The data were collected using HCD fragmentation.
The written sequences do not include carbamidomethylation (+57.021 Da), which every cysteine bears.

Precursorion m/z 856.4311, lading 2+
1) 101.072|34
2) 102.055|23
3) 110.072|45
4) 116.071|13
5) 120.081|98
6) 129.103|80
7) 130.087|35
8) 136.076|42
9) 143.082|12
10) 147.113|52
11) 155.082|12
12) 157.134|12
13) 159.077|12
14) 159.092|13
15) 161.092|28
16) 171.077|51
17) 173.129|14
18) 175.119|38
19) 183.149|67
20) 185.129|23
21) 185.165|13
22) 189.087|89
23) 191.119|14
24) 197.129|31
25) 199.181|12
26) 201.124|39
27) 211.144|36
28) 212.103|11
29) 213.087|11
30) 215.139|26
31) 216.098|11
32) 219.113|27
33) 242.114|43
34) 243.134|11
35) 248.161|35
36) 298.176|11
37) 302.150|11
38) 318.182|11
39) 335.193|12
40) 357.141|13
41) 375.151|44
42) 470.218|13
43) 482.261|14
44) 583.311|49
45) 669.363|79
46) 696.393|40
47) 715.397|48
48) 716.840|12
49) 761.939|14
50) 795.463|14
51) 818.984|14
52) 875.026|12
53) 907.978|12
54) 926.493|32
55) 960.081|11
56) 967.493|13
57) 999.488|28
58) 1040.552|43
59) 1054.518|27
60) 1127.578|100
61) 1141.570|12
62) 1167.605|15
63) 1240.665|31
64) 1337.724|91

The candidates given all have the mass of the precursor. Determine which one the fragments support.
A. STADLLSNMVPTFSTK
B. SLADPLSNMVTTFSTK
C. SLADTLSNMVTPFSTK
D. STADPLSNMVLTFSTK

D (STADPLSNMVLTFSTK). Count of matched b and y ions: 9 for A, 6 for B, 5 for C and 14 for D.

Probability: 99%
Ions assigned:
* 147.113 = y1
* 248.161 = y2
* 335.193 = y3
* 482.261 = y4
* 583.311 = y5
* 696.393 = y6
* 795.463 = y7
* 1040.552 = y9
* 1127.578 = y10
* 1240.665 = y11
* 1337.724 = y12
* 669.363 = y12++
* 189.087 = b2
* 375.151 = b4
* 129.103 = y1-H2O
* 130.087 = y1-NH3
* 171.077 = b2-H2O
* 242.114 = b3-H2O
* 357.141 = b4-H2O
* 161.092 = a2
* 173.129 = int LS-CO
* 183.149 = int PL-CO
* 197.129 = int LT-H2O
* 201.124 = int LS
* 211.144 = int PL
* 213.087 = int DP
* 215.139 = int LT
* 298.176 = int PLS
* 120.081 = F immonium